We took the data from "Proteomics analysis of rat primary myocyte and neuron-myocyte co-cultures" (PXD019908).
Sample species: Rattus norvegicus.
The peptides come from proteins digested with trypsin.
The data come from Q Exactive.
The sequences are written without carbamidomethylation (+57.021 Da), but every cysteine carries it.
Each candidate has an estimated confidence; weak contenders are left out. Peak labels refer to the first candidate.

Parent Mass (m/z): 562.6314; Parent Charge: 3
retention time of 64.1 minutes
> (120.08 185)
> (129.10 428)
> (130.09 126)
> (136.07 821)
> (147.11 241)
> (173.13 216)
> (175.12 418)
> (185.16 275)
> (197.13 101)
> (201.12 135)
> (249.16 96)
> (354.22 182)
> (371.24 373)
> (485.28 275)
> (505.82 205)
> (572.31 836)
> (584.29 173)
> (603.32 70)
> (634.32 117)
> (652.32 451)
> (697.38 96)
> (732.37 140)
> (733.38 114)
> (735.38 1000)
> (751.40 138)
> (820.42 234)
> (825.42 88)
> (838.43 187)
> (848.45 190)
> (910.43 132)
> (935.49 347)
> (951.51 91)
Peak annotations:
y1 175.12
y3 371.24
y4 485.28
y5 572.31
y6 735.38
y7 848.45
y8 935.49
b6 652.32
b7 751.40
b8 838.43
b9 951.51
y3-NH3 354.22
b6-H2O 634.32
b7-H2O 733.38
b8-H2O 820.42
internal SL-CO 173.13
internal PV 197.13
internal SL 201.12
Imm-Y 136.07
Top hit: KTSYTAVSLYSNPVR, probability 0.99
Mods: none; Chemical formula: C75H120N20O24; Calculated monoisotopic mass: 1684.8784 Da; Precursor mass error: -3.6 ppm; Share of listed intensity explained: 73%; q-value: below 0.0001; From protein: Decorin (Dcn, Q01129); Residues: 316-330; Organism: Rattus norvegicus; Order not fixed by the main ion series: K1-A6, P13-V14